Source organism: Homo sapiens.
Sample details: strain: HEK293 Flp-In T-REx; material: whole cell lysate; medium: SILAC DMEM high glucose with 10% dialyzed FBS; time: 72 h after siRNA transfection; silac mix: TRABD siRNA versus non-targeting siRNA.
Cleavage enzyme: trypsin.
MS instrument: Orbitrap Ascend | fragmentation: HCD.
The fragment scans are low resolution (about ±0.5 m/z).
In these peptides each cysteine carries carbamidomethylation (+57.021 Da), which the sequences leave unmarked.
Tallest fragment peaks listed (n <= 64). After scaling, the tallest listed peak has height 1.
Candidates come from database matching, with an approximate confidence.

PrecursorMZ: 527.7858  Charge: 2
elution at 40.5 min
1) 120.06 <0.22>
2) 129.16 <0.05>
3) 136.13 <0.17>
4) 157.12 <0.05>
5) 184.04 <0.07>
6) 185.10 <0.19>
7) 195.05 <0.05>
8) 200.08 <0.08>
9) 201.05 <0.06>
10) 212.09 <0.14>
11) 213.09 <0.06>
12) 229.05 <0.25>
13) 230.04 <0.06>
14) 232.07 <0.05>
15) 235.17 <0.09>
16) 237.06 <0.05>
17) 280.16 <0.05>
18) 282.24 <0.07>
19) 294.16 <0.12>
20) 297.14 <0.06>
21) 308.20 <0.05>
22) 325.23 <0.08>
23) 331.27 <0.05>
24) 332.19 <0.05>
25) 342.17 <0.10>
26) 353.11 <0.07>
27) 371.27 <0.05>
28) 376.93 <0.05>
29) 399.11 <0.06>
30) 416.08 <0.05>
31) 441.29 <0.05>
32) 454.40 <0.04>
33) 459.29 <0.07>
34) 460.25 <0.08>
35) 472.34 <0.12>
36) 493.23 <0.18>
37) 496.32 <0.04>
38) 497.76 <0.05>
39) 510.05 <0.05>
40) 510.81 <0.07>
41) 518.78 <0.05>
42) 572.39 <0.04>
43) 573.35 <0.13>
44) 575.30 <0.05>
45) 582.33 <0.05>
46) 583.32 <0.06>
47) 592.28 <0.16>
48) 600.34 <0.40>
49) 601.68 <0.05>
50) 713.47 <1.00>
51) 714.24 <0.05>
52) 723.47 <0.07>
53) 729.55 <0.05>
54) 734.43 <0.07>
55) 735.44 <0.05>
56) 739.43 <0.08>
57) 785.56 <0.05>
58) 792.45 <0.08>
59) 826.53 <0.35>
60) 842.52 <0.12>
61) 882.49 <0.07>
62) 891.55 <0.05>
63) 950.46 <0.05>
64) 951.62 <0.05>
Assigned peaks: y1 (185.10), y2 (371.27), y3 (472.34), y4 (600.34), y5 (713.47), y6 (826.53), b2 (229.05), b3 (342.17), y4-H2O (582.33), b2-NH3 (212.09), b3-NH3 (325.23), a7 (842.52)
Likeliest peptide: NNIIQTWR[+10.0083] (confident)
Modifications: a heavy SILAC label on R8
Theoretical neutral mass: 1053.5595 Da
Precursor error: -2.3 ppm
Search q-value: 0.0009
Protein match: Glycine--tRNA ligase (GARS1, P41250)
Protein positions: 159-166
Precursor neutral mass: 1053.557 Da
Stretches of unproven order: none